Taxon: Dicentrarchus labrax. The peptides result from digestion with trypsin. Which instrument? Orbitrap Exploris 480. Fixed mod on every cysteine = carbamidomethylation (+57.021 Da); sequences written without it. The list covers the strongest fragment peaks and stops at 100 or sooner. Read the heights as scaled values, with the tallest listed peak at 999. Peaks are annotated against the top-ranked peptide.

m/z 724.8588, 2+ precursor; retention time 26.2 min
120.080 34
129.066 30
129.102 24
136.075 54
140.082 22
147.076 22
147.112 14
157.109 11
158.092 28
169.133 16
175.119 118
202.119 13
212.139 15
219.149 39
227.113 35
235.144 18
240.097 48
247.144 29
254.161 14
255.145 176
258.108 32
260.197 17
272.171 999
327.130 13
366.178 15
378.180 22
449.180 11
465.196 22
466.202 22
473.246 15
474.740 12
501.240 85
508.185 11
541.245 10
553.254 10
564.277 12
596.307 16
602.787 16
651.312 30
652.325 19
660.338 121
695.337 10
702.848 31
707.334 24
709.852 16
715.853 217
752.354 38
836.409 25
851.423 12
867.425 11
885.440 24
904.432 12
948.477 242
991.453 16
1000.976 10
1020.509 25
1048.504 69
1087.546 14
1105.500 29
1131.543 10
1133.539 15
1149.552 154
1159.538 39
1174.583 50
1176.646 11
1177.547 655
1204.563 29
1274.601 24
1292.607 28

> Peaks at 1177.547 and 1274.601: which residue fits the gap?
Gap 97.054: proline (P), residue mass 97.053.

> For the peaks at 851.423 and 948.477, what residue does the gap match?
The spacing of 97.054 matches proline (P), whose residue mass is 97.053.

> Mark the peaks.
136.075	imm. Y
157.109	y1-18
158.092	y1-17
175.119	y1
240.097	b2-18
254.161	y2-18
255.145	y2-17
258.108	b2
272.171	y2
327.130	b3-18
473.246	a4
474.740	y8(2+)
501.240	b4
564.277	y4
596.307	y10(2+)
651.312	y5
660.338	y11(2+)
715.853	p-18(2+)
752.354	y6
851.423	y7
867.425	b8-18
885.440	b8
948.477	y8
1020.509	a9
1048.504	b9
1087.546	y9-17
1149.552	a10
1159.538	b10-18
1174.583	y10-17
1177.547	b10
1274.601	b11

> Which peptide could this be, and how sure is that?
EQSRPVTSYEPR
Est. probability: 0.99